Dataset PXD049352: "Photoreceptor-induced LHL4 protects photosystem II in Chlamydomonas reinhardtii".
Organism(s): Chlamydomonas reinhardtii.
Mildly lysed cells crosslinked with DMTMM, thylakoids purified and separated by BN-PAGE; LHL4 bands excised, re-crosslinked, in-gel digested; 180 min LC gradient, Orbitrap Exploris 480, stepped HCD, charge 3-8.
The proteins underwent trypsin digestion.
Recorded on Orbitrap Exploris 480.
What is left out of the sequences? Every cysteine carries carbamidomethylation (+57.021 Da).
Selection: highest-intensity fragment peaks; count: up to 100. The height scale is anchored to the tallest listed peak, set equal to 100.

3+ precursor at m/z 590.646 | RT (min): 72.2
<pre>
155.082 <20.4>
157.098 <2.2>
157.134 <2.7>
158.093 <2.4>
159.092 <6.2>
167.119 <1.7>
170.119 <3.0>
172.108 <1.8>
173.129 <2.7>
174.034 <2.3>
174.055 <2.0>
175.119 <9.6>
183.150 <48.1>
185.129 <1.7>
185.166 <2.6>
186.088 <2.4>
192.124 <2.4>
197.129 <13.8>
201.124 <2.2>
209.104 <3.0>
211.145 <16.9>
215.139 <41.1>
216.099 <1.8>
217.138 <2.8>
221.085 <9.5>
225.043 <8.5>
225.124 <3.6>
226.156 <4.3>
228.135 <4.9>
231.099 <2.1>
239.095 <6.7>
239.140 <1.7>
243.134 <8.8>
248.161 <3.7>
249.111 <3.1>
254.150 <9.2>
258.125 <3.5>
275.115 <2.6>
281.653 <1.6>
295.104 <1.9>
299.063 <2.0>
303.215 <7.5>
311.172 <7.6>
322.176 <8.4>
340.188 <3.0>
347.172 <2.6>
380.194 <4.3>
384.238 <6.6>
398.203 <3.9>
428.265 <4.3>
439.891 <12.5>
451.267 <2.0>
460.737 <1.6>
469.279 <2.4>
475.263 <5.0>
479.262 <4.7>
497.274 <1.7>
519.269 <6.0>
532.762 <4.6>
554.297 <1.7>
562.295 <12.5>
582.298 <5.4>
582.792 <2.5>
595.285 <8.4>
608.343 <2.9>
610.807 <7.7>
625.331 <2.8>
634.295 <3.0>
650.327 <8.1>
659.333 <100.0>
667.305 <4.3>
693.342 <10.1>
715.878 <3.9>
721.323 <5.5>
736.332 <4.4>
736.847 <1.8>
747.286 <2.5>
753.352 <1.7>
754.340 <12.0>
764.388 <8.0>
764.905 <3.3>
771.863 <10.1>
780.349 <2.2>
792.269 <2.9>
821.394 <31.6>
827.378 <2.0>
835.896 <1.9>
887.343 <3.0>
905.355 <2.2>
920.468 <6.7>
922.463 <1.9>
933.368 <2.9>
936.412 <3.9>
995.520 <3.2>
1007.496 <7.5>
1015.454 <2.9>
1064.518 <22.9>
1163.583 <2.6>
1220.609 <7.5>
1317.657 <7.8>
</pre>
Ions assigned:
303.215 y2
475.263 y4
562.295 y5
281.653 y5^2+
693.342 y6
347.172 y6^2+
821.394 y8
920.468 y9
460.737 y9^2+
1007.496 y10
1064.518 y11
532.762 y11^2+
1163.583 y12
582.298 y12^2+
1220.609 y13
610.807 y13^2+
1317.657 y14
659.333 y14^2+
715.878 y15^2+
243.134 b2
340.188 b3
650.327 y14-H2O^2+
225.124 b2-H2O
322.176 b3-H2O
215.139 a2
155.082 int PG
157.098 int GV
183.150 int LP-CO
211.145 int LP
228.135 int VGA
254.150 int PGV
311.172 int PGVG
398.203 int PGVGS
497.274 int PGVGSV
Best hit: ELPLPGVGSVGAMSGDRK
Certainty: near certain, 99%
Close rivals: nothing close
PTMs: none
Elemental formula: C75H128N22O25S
Calculated monoisotopic mass: 1768.9142 Da
Explained intensity: 62%
Precursor neutral mass: 1768.916 Da
Order not shown by the fragments: E1-L2, G11-A12, G15-D16, R17-K18